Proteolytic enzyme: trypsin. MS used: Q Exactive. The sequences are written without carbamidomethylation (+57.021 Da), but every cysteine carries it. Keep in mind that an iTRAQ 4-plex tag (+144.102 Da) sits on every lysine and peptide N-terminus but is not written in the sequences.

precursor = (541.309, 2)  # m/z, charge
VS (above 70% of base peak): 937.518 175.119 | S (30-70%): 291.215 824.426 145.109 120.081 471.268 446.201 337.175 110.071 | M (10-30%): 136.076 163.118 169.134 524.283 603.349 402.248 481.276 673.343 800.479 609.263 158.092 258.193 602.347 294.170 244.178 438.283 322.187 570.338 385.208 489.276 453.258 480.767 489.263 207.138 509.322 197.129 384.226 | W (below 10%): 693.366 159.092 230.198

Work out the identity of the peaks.
ion	m/z
y1 +R	175.119
y8	824.426
b1 +L	258.193
b3 +GS	402.248
b6 +FGS	693.366
y1-NH3	158.092
a1	230.198
imm(F)	120.081
tag ion	145.109

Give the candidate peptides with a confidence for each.
LGSFGSITR
Estimated confidence: 98%